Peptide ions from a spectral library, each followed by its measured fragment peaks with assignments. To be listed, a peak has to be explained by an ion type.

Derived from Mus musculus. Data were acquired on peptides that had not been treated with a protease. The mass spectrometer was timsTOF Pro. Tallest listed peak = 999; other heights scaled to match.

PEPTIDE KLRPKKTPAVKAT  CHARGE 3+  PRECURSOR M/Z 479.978
400.251	96	y4-H2O+
510.351	150	RPKK internal
510.836	229	b9++
623.431	443	b5+
624.409	773	b11++
687.403	155	y7+
751.523	737	b6+
834.560	360	b7-H2O+
852.577	290	b7+
931.620	164	b8-H2O+
1091.728	224	a10+
1102.718	321	b10-NH3+
1119.726	636	b10+
1230.802	203	b11-NH3+
1301.843	132	b12-NH3+
1437.910	999	parent+
Conf.: secure, 99%

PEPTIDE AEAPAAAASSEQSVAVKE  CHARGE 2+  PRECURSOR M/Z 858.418
240.131	94	APA internal
276.155	183	y2+
311.167	103	APAA internal
369.174	147	b4+
375.219	128	y3+
382.205	316	PAAAA internal
440.211	191	b5+
446.257	373	y4+
483.250	68	a6+
511.243	441	b6+
564.273	86	b7-H2O+
582.283	417	b7+
632.356	93	y6+
653.317	148	b8+
740.355	163	b9+
760.419	114	y7+
889.459	88	y8+
976.480	232	y9+
1063.521	580	y10+
1134.557	999	y11+
1205.596	670	y12+
1276.621	495	y13+
1347.665	50	y14+
1426.734	103	y15-H2O+
1515.756	625	y16+
Conf.: secure, 99%